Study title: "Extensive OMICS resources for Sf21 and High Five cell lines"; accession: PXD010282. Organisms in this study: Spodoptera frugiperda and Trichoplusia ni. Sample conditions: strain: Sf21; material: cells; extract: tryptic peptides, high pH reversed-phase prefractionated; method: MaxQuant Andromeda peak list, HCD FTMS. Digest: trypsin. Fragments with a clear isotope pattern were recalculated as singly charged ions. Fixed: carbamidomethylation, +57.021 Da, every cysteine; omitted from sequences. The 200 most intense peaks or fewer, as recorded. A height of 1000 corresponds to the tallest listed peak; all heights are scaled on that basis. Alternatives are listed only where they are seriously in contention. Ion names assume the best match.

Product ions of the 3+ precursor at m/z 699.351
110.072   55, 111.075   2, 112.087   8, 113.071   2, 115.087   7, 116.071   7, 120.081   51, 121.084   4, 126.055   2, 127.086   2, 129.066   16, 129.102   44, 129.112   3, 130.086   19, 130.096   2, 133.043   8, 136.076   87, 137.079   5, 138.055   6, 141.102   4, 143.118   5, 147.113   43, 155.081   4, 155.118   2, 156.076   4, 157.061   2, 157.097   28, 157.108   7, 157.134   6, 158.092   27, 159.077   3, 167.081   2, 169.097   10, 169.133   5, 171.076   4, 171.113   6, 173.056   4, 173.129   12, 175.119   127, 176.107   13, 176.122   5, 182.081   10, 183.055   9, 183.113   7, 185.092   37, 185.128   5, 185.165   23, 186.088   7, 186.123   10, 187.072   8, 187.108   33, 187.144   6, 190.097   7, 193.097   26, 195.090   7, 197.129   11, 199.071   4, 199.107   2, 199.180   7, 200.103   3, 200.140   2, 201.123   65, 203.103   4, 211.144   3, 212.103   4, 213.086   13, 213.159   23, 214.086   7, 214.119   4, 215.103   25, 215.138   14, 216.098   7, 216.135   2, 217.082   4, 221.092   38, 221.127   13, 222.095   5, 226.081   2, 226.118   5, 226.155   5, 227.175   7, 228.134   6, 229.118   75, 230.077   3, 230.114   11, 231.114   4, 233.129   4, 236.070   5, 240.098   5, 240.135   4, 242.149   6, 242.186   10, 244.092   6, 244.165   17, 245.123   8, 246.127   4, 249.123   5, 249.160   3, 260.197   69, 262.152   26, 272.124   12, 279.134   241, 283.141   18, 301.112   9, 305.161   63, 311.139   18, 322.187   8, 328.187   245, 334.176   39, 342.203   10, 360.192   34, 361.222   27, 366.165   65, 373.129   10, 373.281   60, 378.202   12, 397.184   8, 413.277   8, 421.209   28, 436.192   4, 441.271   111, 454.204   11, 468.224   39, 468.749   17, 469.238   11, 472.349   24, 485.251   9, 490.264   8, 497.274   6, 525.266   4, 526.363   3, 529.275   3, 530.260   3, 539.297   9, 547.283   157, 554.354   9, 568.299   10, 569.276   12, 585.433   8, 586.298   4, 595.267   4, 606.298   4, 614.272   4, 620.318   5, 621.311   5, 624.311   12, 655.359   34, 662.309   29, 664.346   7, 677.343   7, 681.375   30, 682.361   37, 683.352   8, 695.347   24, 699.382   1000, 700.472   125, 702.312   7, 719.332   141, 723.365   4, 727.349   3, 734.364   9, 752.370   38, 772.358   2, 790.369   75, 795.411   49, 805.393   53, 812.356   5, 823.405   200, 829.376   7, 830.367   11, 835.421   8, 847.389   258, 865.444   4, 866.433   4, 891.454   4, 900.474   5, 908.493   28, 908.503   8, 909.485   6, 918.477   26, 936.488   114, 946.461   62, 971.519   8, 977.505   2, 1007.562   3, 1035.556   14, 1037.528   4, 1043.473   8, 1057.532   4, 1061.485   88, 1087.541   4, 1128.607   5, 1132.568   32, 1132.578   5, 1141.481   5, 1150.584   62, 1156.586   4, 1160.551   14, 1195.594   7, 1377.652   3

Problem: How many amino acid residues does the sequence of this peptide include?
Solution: 23 residues long.

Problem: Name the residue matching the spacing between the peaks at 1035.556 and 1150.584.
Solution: Subtraction gives 115.028, which matches the residue mass of aspartate (D) (115.027).

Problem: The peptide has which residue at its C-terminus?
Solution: R, that is, arginine.

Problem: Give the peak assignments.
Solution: 175.119 [y1] | 262.152 [y2] | 361.222 [y3] | 490.264 [y4] | 547.283 [y5] | 662.309 [y6] | 719.332 [y7] | 790.369 [y8] | 847.389 [y9] | 946.461 [y10] | 1061.485 [y11] | 1160.551 [y12] | 203.103 [b2] | 397.184 [b4] | 454.204 [b5] | 624.311 [b7] | 695.347 [b8] | 752.370 [b9] | 823.405 [b10] | 936.488 [b11] | 468.749 [b11^2+] | 1035.556 [b12] | 1150.584 [b13] | 157.108 [y1-18] | 158.092 [y1-17] | 245.123 [y2-17] | 529.275 [y5-18] | 530.260 [y5-17] | 702.312 [y7-17] | 772.358 [y8-18] | 829.376 [y9-18] | 830.367 [y9-17] | 1043.473 [y11-18] | 185.092 [b2-18] | 436.192 [b5-18] | 606.298 [b7-18] | 677.343 [b8-18] | 734.364 [b9-18] | 805.393 [b10-18] | 918.477 [b11-18] | 1132.568 [b13-18] | 795.411 [a10] | 908.493 [a11] | 1007.562 [a12] | 129.066 [GA internal] | 129.102 [VG-28 internal] | 143.118 [GI-28 internal] | 157.097 [VG internal] | 157.134 [AL-28 internal] | 159.077 [TG internal] | 169.097 [VS-18 internal] | 171.113 [GI internal] | 173.056 [GD internal] | 185.128 [AL internal] | 185.165 [LV-28 internal] | 186.088 [GAG internal] | 187.072 [GE internal] | 187.108 [VS internal] | 195.090 [GH internal] | 200.103 [AGA internal] | 201.123 [EV-28 internal] | 213.159 [LV internal] | 215.103 [VD internal] | 228.134 [GIG internal] | 229.118 [EV internal] | 230.077 [GDG internal] | 242.149 [IGA internal] | 244.092 [AGD internal] | 272.124 [DVG internal] | 301.112 [GAGD internal] | 328.187 [LVD internal] | 110.072 [imm(H)] | 112.087 [imm(R-17)] | 129.112 [imm(R)] | 111.075 [imm(H) isotope] | 176.122 [y1 isotope] | 909.485 [a11 isotope]

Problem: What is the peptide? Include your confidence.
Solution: TTGHGIGAGALVDVGAGDGEVSR, firm, 99%

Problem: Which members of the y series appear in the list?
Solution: y1, y2, y3, y4, y5, y6, y7, y8, y9, y10, y11 and y12.

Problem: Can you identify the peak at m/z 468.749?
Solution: For m/z 468.749, the assignment is b11^2+: the first 11 residues (TTGHGIGAGAL), charge 2+.